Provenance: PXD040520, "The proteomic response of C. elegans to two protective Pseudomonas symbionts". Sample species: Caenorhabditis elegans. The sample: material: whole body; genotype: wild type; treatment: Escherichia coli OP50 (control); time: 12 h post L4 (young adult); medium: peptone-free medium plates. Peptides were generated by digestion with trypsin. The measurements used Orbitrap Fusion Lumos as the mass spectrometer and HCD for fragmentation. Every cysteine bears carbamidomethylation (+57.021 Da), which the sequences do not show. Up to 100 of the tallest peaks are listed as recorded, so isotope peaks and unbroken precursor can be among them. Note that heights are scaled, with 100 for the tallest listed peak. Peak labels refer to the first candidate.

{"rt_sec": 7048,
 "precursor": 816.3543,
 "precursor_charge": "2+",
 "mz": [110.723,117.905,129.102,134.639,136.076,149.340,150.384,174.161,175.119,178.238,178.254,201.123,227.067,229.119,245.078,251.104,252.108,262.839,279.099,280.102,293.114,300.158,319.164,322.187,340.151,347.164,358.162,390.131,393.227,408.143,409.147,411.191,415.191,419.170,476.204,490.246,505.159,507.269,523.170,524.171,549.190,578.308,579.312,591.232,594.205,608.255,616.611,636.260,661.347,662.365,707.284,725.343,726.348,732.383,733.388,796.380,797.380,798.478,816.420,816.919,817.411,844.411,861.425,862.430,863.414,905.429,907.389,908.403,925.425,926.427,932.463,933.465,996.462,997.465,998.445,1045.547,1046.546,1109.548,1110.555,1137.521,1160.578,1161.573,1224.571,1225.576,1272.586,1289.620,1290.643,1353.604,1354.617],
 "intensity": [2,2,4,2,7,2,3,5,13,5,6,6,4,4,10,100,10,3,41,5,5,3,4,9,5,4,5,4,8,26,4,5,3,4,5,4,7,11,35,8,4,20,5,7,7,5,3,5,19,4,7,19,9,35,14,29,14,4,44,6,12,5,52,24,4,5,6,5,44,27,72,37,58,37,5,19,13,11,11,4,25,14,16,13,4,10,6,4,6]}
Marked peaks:
175.119: y1
322.187: y2
393.227: y3
507.269: y4
578.308: y5
725.343: y6
796.380: y7
925.425: y8
996.462: y9
1109.548: y10
1224.571: y11
1353.604: y12
279.099: b2
408.143: b3
523.170: b4
636.260: b5
707.284: b6
490.246: y4-17
661.347: y6-64
732.383: y7-64
861.425: y8-64
932.463: y9-64
1045.547: y10-64
1160.578: y11-64
1289.620: y12-64
390.131: b3-18
505.159: b4-18
251.104: a2
608.255: a5
201.123: DL-28 internal
227.067: ED-18 internal
229.119: DL internal
245.078: ED internal
293.114: YE internal
300.158: DLA internal
340.151: EDL-18 internal
358.162: EDL internal
136.076: immonium Y
252.108: a2 isotope
280.102: b2 isotope
409.147: b3 isotope
524.171: b4 isotope
579.312: y5 isotope
726.348: y6 isotope
733.388: y7-64 isotope
797.380: y7 isotope
862.430: y8-64 isotope
926.427: y8 isotope
933.465: y9-64 isotope
997.465: y9 isotope
1046.546: y10-64 isotope
1110.555: y10 isotope
1161.573: y11-64 isotope
1225.576: y11 isotope
1354.617: y12 isotope
Candidate sequences:
1. DYEDLAEAM(ox)ANAFR (99%)
PTMs: oxidation on M9 | Calculated monoisotopic mass: 1630.6933 Da | Precursor error: +0.4 ppm | Matched intensity: 84% | Backbone bonds with an ion: 12 of 13 | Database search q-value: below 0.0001 | Observed mass: 1630.694 Da